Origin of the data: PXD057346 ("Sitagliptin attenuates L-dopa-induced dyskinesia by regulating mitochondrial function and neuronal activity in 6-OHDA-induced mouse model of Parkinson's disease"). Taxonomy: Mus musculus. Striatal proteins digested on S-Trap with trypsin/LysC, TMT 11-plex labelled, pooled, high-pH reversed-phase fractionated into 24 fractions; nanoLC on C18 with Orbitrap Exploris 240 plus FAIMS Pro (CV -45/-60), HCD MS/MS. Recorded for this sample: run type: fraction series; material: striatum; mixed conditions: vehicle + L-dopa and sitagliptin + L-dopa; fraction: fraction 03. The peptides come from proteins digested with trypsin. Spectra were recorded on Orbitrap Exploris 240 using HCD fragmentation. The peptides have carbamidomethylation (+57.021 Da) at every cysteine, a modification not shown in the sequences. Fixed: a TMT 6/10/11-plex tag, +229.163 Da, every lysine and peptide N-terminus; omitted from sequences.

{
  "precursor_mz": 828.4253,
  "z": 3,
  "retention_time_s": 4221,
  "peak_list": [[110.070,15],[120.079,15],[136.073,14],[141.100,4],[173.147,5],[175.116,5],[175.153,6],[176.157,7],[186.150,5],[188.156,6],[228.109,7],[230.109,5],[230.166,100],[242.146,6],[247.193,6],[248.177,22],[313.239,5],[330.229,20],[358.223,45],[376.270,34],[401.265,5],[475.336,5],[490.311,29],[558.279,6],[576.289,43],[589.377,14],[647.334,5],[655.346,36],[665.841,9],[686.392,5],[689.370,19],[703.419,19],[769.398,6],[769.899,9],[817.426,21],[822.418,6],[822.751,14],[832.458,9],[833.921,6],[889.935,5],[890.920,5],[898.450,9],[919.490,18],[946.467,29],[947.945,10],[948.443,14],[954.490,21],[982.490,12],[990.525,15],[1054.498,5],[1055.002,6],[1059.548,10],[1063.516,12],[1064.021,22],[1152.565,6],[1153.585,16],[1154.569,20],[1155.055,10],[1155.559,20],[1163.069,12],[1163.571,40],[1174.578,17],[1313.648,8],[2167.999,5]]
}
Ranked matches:
#1 QW(diox)LQEIDRYASENVNK (strong)
Matched intensity: 72%; Bonds covered: 15 of 15; Measured neutral mass: 2482.254 Da; Order not fixed by the main ion series: none
Assigned peaks: whole tag 230.166 | b1 358.223 | b2 576.289 | y9(2+) 655.346 | y1 376.270 | y2 490.311 | b5 946.467 | y15(2+) iso1 1064.021 | b4 817.426 | y14(2+) 954.490 | a1 330.229 | y4 703.419 | b3 689.370 | y6 919.490 | b7 1174.578 | y8 1153.585 | y7 990.525 | imm Y 136.073 | p-17(3+) 822.751 | y3 589.377 | b13(2+) iso1 948.443 | y15(2+) 1063.516 | b13(2+) 947.945 | b6 1059.548 | y5 832.458 | b8(2+) 665.841 | y11(2+) iso1 769.899 | b8-17 1313.648 | y15-17(2+) 1055.002 | internal-LQ 242.146 | b2-18 558.279 | y11(2+) 769.398 | p-18(3+) 822.418 | y12(2+) 833.921 | b12(2+) 890.920 | y4-17 686.392 | b15(2+) 1054.498